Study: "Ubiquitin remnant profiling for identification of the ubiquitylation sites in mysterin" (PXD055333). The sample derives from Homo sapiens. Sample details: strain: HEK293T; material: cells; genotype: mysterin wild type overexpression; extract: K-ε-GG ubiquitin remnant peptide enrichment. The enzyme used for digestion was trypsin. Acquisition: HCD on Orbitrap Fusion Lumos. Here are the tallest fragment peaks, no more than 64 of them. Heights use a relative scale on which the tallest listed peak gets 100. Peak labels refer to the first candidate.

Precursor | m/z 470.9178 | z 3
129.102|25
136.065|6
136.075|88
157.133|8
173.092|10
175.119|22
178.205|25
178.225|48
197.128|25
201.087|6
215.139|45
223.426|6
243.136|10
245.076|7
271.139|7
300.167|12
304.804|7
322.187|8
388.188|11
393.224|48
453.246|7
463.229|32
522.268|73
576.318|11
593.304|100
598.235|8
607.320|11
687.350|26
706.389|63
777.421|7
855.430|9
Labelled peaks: 175.119 -> y1 +R; 322.187 -> y2 +F; 393.224 -> y3 +A; 522.268 -> y4 +E; 593.304 -> y5 +A; 706.389 -> y6 +I; 243.136 -> b2 +EL; 388.188 -> b3-H2O; 687.350 -> b5-H2O; 215.139 -> a2; 173.092 -> int(AE-CO); 201.087 -> int(AE); 300.167 -> int(GK[+114.0429]); 463.229 -> int(YGK[+114.0429]); 576.318 -> int(LYGK[+114.0429]); 136.075 -> immonium Y
Best match: ELYGK[+114.0429]IAEAFR
Probability correct: 0.99
Lower-ranked matches: none found
Modifications: a diglycine remnant of ubiquitin on K5
Calculated monoisotopic mass: 1409.7303 Da
Share of listed intensity explained: 73%
Cleavages seen: 7 of 10
Protein: PDZ domain-containing protein GIPC1 (GIPC1, O14908)
Position in protein: 81-91
Organism: Homo sapiens
Precursor neutral mass: 1409.732 Da
Order not shown by the fragments: E1-L2, Y3-K5